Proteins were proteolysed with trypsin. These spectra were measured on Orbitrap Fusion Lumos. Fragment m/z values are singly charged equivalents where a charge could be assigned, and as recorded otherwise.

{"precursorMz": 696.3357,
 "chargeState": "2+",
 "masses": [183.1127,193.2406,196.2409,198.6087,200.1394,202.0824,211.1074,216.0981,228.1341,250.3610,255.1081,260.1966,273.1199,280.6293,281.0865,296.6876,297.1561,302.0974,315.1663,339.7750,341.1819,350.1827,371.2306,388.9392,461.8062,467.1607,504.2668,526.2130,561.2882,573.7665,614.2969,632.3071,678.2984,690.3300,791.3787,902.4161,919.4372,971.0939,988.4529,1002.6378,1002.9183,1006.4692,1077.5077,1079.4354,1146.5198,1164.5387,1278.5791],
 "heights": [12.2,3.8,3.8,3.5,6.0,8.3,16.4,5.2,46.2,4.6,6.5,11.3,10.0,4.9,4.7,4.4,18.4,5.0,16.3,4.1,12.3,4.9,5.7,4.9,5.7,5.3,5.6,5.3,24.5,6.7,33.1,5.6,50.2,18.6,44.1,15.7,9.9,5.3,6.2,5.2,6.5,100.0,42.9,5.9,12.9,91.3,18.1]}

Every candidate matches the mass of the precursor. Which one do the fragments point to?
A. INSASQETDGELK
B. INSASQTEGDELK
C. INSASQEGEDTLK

INSASQTEGDELK, labeled B.

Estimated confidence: very high, 99%
Fragment annotation:
* 1006.4692 = y9
* 1164.5387 = y11
* 228.1341 = b2
* 791.3787 = y7
* 1077.5077 = y10
* 561.2882 = y5
* 690.3300 = y6
* 297.1561 = b3-H2O
* 1278.5791 = y12
* 211.1074 = b2-NH3
* 315.1663 = b3
* 902.4161 = y8-NH3
* 1146.5198 = y11-H2O
* 260.1966 = y2
* 273.1199 = internal NSA
* 919.4372 = y8
* 202.0824 = internal NS
* 573.7665 = y11-H2O 2+
* 255.1081 = internal NSA-H2O
* 988.4529 = y9-H2O
* 200.1394 = a2
* 371.2306 = y3-H2O
* 504.2668 = y4
* 216.0981 = internal SQ
* 302.0974 = internal EGD